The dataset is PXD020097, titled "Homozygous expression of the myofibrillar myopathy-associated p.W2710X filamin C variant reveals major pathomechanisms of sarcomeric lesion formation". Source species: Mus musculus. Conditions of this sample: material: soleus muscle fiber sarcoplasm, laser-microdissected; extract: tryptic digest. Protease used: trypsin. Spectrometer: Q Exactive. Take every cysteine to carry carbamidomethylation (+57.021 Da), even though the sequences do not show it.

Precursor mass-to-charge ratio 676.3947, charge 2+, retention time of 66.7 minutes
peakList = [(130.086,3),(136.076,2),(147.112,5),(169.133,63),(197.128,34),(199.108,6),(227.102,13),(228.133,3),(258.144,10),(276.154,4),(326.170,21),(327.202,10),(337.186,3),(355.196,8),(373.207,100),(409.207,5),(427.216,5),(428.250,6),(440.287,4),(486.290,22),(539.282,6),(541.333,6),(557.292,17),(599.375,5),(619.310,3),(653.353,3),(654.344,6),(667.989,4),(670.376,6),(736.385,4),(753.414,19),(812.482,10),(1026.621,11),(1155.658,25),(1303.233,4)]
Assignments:
- 147.11: y1 +K
- 276.15: y2 +E
- 373.21: y3 +P
- 486.29: y4 +I
- 599.38: y5 +I
- 812.48: y7 +NV
- 1026.62: y9 +TL
- 1155.66: y10 +E
- 197.13: b2 +PV
- 326.17: b3 +E
- 427.22: b4 +T
- 654.34: b6 +LN
- 753.41: b7 +V
- 130.09: y1-NH3
- 258.14: y2-H2O
- 355.20: y3-H2O
- 409.21: b4-H2O
- 736.39: b7-NH3
- 169.13: a2
- 199.11: int(PE-CO)
- 227.10: int(PE)
- 228.13: int(LN)
- 327.20: int(LNV)
- 428.25: int(TLNV)
- 440.29: int(LNVI)
First choice: PVETLNVIIPEK (99%)
Chemical formula: C62H106N14O19
Theoretical neutral mass: 1350.7759 Da
Precursor error: -0.8 ppm
Bonds covered: 10 of 11
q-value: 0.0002
Source protein: Ryanodine receptor 1 (Ryr1, E9PZQ0)
Stretches of unproven order: P1-V2